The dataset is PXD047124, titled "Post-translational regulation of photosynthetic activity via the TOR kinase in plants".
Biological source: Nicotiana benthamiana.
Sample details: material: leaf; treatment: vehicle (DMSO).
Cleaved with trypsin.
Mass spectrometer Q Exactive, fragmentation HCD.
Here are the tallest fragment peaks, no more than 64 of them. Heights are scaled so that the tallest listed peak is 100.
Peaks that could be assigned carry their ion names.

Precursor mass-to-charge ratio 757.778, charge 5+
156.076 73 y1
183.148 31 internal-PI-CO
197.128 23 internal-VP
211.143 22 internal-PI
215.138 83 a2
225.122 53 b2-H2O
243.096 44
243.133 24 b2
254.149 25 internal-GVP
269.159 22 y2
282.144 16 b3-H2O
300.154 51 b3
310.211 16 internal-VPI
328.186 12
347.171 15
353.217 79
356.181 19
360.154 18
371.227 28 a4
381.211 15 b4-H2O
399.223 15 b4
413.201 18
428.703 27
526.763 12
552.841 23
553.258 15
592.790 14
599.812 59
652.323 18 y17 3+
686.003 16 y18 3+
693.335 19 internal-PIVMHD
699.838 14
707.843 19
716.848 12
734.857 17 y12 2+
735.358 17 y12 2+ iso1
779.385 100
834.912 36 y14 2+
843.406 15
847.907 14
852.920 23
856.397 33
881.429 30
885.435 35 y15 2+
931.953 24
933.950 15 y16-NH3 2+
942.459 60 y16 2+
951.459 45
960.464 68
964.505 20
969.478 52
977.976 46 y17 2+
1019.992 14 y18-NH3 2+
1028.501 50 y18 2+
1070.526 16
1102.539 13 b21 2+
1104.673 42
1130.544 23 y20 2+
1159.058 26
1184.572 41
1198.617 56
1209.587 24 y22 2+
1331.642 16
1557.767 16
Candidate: ELGVPIVMHDYLTGGFTANTSLAHYC[Carbamidomethyl]RDNGLLLH, fairly confident
Chemical formula: C168H258N46O50S2 | Explained intensity: 46% | Backbone bonds with an ion: 14 of 33 | Source protein: Ribulose bisphosphate carboxylase large chain (rbcL, Q3C1J4) | Protein positions: 259-292 | Neutral mass: 3783.854 Da | Specificity: one end was not made by the enzyme